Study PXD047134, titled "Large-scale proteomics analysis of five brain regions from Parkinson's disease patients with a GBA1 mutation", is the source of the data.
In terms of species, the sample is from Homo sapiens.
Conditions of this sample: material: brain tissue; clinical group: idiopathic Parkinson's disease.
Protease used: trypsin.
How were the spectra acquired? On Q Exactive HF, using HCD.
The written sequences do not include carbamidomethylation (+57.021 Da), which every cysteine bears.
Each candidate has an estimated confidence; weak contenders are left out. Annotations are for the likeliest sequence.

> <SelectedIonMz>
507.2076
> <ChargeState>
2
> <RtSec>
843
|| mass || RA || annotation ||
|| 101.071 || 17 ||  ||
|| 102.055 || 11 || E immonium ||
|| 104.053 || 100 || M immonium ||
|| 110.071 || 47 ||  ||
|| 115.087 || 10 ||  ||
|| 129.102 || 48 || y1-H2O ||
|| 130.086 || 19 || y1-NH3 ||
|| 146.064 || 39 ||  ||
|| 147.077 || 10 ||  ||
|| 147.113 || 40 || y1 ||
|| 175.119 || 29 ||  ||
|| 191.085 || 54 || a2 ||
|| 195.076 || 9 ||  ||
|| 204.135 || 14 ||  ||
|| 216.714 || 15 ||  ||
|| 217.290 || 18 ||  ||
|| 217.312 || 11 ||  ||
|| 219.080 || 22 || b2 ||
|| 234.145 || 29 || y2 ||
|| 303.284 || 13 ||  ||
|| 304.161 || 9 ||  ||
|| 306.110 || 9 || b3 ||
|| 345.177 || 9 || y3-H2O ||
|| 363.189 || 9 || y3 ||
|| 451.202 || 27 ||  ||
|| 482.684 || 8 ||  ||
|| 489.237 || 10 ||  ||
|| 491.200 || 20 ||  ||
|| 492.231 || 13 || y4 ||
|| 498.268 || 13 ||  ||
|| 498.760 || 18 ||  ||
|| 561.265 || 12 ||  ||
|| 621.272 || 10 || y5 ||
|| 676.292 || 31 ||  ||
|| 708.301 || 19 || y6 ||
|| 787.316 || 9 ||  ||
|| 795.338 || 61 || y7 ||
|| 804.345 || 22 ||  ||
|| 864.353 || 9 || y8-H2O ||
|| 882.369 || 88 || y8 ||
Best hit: MSSSEEESK
Probability: 0.99
PTMs: none
Mass error: -1.2 ppm
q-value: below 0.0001
Protein: Tyrosine--tRNA ligase, cytoplasmic (YARS1, P54577)
Protein's organism: Homo sapiens
Neutral mass: 1012.401 Da